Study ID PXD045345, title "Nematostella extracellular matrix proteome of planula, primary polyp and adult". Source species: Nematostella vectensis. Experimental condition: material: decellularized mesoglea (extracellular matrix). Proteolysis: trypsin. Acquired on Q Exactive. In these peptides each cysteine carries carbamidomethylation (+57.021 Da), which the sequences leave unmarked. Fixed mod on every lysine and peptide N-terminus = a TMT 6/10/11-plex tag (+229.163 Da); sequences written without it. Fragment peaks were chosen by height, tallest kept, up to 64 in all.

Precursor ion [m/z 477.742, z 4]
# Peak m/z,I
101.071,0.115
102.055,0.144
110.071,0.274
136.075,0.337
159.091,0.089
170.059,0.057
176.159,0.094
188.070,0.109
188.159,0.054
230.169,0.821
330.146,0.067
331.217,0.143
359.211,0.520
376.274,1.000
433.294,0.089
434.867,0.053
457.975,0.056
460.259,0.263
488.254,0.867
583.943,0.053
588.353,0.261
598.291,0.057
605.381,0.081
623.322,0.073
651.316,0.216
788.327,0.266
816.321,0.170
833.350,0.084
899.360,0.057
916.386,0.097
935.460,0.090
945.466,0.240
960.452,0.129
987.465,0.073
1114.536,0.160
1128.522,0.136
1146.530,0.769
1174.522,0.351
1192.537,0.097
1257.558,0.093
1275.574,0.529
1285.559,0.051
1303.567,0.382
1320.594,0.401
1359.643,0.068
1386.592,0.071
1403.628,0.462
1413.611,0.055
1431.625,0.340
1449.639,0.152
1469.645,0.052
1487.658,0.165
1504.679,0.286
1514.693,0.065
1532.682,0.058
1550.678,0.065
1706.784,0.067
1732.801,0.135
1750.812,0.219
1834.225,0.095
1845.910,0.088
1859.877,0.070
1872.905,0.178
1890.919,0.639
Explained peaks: no ion series assigned
Putative peptide: no confident match
Observed mass: 1906.939 Da